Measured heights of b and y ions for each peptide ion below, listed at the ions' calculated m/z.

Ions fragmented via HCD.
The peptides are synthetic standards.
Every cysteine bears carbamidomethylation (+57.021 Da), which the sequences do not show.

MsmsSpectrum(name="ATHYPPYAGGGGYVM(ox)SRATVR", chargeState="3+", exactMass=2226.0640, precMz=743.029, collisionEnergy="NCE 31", x=np.array([173.092,175.119,274.187,310.151,473.214,570.267,635.322,663.833,699.351,780.883,829.409,877.936,959.467,1326.658]), h=np.array([14,97,9,774,261,11,14,42,62,42,153,1000,130,11]), ann=["b_2","y_1","y_2","b_3","b_4","b_5","y_12^2+","y_13^2+","y_14^2+","y_15^2+","y_16^2+","y_17^2+","y_18^2+","y_13"])

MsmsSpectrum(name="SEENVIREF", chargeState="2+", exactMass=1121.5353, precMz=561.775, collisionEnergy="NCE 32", x=np.array([166.086,217.082,295.129,332.195,346.124,414.714,451.230,460.167,559.236,564.314,663.382,672.320,777.425,828.421,906.468,957.464,1035.510]), h=np.array([158,652,11,9,120,10,491,95,101,1000,343,6,585,56,776,33,16]), ann=["y_1","b_2","y_2","y_5^2+","b_3","b_7^2+","y_3","b_4","b_5","y_4","y_5","b_6","y_6","b_7","y_7","b_8","y_8"])

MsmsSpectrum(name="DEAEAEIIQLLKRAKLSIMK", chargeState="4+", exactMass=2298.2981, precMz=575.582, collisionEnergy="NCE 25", x=np.array([147.113,245.077,316.114,445.157,514.669,552.364,570.325,595.378,619.057,662.071,685.750,714.958,728.764,771.500,928.082]), h=np.array([15,227,38,20,7,16,9,57,196,227,1000,11,16,14,10]), ann=["y_1","b_2","b_3","b_4","y_13^3+","y_14^3+","b_15^3+","y_15^3+","y_16^3+","y_17^3+","y_18^3+","y_12^2+","y_19^3+","y_13^2+","y_16^2+"])

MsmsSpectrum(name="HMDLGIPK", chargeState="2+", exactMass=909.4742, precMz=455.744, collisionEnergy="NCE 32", x=np.array([147.113,244.166,269.107,357.250,384.134,414.271,497.218,527.355,554.239,642.382,667.323,773.423]), h=np.array([172,1000,199,11,111,8,61,37,500,46,325,62]), ann=["y_1","y_2","b_2","y_3","b_3","y_4","b_4","y_5","b_5","y_6","b_6","y_7"])